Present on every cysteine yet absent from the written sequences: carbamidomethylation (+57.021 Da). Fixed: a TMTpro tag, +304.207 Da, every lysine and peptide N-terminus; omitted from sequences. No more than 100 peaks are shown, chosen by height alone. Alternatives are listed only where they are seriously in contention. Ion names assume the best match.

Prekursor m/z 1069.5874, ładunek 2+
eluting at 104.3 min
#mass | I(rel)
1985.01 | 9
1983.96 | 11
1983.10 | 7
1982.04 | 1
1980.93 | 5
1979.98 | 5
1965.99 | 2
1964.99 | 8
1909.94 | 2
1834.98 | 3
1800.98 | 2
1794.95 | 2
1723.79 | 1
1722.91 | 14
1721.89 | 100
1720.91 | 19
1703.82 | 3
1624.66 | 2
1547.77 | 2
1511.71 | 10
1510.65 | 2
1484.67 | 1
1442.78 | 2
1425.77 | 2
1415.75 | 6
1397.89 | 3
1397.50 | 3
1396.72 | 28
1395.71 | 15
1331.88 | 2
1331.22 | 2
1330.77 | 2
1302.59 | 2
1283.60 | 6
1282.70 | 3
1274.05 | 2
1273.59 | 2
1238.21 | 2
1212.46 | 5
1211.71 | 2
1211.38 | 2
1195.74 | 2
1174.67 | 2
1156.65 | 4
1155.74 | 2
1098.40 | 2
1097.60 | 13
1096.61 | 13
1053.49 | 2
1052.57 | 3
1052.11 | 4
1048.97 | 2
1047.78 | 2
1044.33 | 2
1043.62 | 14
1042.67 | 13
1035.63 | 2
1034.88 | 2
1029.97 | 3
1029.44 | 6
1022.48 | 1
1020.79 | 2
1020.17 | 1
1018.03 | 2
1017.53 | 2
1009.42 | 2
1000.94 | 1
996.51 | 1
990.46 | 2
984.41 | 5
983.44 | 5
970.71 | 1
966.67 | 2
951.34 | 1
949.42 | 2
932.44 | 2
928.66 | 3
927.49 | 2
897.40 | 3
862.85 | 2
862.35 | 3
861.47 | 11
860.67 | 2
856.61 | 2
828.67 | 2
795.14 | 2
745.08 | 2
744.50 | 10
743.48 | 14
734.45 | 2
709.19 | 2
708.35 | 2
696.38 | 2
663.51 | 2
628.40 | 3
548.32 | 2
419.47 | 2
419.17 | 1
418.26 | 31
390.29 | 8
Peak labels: a_1 390.29, b_1 418.26, b_1 M+1 419.17, b_3 628.40, y_6 696.38, b_4 743.48, b_5 856.61, y_9 983.44, b_7 1042.67, y_10 1096.61, b_8 1155.74, y_11 1211.71, y_12 1282.70, y_13 1395.71, y_14 1510.65, y_16-NH3 1703.82, y_16 1720.91
Hits:
* LPLDLADLSSLTYAADR, 99%
Modifications: only the fixed ones
Elemental formula: C89[13C]7H157N21[15N]2O31
Precursor mass error: +0.5 ppm
Bond coverage: 8 of 16
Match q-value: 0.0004
From protein: Oxidoreductase/Short-chain dehydrogenase (KY5_8033c, A0A291QMV2)
Location: 76-92
Species: Streptomyces formicae

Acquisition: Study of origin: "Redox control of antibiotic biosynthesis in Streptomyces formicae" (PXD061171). The specimen is from Streptomyces formicae. Experimental condition: material: whole-cell biomass; medium: SFM agar; time: 5 days growth. Digestion was done with trypsin. Fragment spectra were generated by CID and measured on Orbitrap Eclipse. Fragment masses are of low resolution, good to about 0.5 m/z.